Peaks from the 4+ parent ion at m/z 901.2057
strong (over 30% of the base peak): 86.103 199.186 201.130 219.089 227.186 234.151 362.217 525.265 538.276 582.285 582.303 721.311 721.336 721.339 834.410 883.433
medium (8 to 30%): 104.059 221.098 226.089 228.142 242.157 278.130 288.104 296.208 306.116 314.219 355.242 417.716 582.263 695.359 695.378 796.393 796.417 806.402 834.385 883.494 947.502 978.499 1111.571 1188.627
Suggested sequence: IISMSPPSSGGTHLIQILNVMENADLSTLGYGASK
ID confidence: strong
Alternatives: -
Modifications: none
Precursor mass error: -6.4 ppm
Bond coverage: 10 of 34
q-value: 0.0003
Observed mass: 3600.794 Da
Fragment matches: 199.186 is a(2) | 227.186 is b(2) | 234.151 is y(2) | 288.104 is int. SMS-H2O | 296.208 is b(3)-H2O | 306.116 is int. SMS | 314.219 is b(3) | 355.242 is int. LIQ | 362.217 is y(4) | 525.265 is y(5) | 582.285 is y(6) | 695.378 is y(7) | 796.417 is y(8) | 883.433 is y(9) | 978.499 is y(10)-H2O | 1111.571 is y(11)

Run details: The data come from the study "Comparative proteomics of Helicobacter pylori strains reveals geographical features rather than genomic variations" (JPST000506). The study profiles the whole proteomes of 7 Helicobacter pylori strains by LC-MS/MS. It searches the data against a non-redundant tryptic peptide database built from 52 sequenced H. pylori genomes, so that strains without a sequenced genome can also be analysed. Strains are clustered by proteome profile and compared with genome-based clustering, and phosphorylation sites are identified. The sample: organism: Helicobacter pylori. Proteolytic enzyme: trypsin.